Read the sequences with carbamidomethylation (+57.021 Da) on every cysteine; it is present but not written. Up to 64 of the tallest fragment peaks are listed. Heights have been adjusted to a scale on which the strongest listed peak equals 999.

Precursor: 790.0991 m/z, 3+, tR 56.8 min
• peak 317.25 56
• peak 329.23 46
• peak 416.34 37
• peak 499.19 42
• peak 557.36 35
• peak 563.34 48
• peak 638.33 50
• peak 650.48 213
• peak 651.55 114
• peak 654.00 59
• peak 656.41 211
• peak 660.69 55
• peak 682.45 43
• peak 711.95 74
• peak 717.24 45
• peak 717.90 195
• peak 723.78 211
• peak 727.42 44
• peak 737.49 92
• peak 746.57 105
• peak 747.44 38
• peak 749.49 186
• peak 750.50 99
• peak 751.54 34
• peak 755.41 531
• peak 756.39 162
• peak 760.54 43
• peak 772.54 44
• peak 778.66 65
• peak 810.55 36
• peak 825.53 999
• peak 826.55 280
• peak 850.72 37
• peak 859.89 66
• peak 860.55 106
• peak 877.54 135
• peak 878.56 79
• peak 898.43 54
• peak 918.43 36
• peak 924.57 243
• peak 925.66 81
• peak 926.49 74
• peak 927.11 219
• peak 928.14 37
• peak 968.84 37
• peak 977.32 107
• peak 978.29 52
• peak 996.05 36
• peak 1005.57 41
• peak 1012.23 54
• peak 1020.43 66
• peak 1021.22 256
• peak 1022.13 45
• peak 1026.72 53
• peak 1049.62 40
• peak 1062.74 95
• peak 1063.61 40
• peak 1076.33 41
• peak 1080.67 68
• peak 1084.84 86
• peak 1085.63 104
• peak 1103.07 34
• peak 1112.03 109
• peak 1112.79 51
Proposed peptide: SIQSTGFKSLQEGQQVSFVAVK (0.99)
Mass error: +13.5 ppm; Share of listed intensity explained: 39%; Bonds covered: 12 of 21; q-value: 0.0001; Order taken from the database: S1-I2, S4-K8, S9-L10, Q11-E12, F18-V19, A20-V21
Ion assignments:
• peak 317.25 56 "y3"
• peak 329.23 46 "b3"
• peak 416.34 37 "n/a"
• peak 499.19 42 "n/a"
• peak 557.36 35 "b6-NH3"
• peak 563.34 48 "y5"
• peak 638.33 50 "n/a"
• peak 650.48 213 "y6"
• peak 651.55 114 "y6 iso1"
• peak 654.00 59 "b12 2+"
• peak 656.41 211 "n/a"
• peak 660.69 55 "n/a"
• peak 682.45 43 "b13 2+"
• peak 711.95 74 "n/a"
• peak 717.24 45 "n/a"
• peak 717.90 195 "n/a"
• peak 723.78 211 "y20 3+"
• peak 727.42 44 "n/a"
• peak 737.49 92 "b14-H2O 2+"
• peak 746.57 105 "b14 2+"
• peak 747.44 38 "n/a"
• peak 749.49 186 "y7"
• peak 750.50 99 "y7 iso1"
• peak 751.54 34 "n/a"
• peak 755.41 531 "y21-H2O 3+"
• peak 756.39 162 "n/a"
• peak 760.54 43 "y14 2+"
• peak 772.54 44 "n/a"
• peak 778.66 65 "n/a"
• peak 810.55 36 "b15 2+"
• peak 825.53 999 "n/a"
• peak 826.55 280 "n/a"
• peak 850.72 37 "n/a"
• peak 859.89 66 "n/a"
• peak 860.55 106 "n/a"
• peak 877.54 135 "y8"
• peak 878.56 79 "y8 iso1"
• peak 898.43 54 "n/a"
• peak 918.43 36 "n/a"
• peak 924.57 243 "n/a"
• peak 925.66 81 "n/a"
• peak 926.49 74 "n/a"
• peak 927.11 219 "n/a"
• peak 928.14 37 "n/a"
• peak 968.84 37 "n/a"
• peak 977.32 107 "y18 2+ or b18 2+"
• peak 978.29 52 "n/a"
• peak 996.05 36 "n/a"
• peak 1005.57 41 "y9"
• peak 1012.23 54 "n/a"
• peak 1020.43 66 "n/a"
• peak 1021.22 256 "n/a"
• peak 1022.13 45 "n/a"
• peak 1026.72 53 "b19 2+"
• peak 1049.62 40 "b10"
• peak 1062.74 95 "y10"
• peak 1063.61 40 "y10 iso1"
• peak 1076.33 41 "n/a"
• peak 1080.67 68 "n/a"
• peak 1084.84 86 "y20 2+"
• peak 1085.63 104 "n/a"
• peak 1103.07 34 "n/a"
• peak 1112.03 109 "b21 2+"
• peak 1112.79 51 "n/a"

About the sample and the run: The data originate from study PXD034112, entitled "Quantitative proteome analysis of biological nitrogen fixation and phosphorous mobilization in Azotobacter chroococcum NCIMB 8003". Conditions of this sample: organism: Azotobacter chroococcum; strain: NCIMB 8003; material: cells. The digestion used trypsin. Mass spectrometer: Orbitrap Fusion. Fragmentation method: CID. Fragments were measured at unit resolution, so match them within 0.5 m/z.